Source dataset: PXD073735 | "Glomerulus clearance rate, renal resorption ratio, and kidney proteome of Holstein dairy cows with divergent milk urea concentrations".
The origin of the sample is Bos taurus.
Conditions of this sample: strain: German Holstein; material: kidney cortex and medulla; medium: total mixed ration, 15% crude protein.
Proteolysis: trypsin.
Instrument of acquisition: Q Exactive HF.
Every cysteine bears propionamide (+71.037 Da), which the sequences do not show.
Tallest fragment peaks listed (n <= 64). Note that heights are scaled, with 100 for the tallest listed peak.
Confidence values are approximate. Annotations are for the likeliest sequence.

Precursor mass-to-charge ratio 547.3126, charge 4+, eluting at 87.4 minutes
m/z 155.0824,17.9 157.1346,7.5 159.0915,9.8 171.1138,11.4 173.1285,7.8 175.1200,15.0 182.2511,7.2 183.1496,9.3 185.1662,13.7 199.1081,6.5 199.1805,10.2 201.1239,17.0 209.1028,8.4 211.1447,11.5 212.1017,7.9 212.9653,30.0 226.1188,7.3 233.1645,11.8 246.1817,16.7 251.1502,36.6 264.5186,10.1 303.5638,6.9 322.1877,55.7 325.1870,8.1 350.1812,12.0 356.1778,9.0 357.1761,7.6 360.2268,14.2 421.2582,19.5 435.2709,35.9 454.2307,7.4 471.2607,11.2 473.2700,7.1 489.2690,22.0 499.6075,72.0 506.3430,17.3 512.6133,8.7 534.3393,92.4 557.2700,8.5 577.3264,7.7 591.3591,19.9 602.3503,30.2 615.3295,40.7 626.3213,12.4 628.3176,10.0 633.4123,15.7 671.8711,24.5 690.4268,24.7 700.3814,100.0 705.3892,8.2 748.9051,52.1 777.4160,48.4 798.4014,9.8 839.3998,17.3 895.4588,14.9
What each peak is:
246.18 → y2
360.23 → y3
489.27 → y4
602.35 → y5
615.33 → y11++
671.87 → y12++
700.38 → y13++
748.91 → y14++
499.61 → y14+++
777.42 → y15++
251.15 → b2
322.19 → b3
435.27 → b4
534.34 → b5
633.41 → b6
690.43 → b7
471.26 → y4-H2O
506.34 → a5
155.08 → int(GP)
171.11 → int(GL)
209.10 → int(HA)
212.10 → int(GPG)
325.19 → int(GPGL)
357.18 → int(LEN)
421.26 → int(HALV)
Peptide: LHALVVGPGLGRDDALLENVK
Confidence: very strong
Elemental formula: C97H164N28O29
Error: -0.3 ppm
Cleavages seen: 13 of 20
Source protein: ATP-dependent (S)-NAD(P)H-hydrate dehydratase (NAXD, E1BNQ4)
Residues: 127-147
Taxon: Bos taurus
Measured neutral mass: 2185.221 Da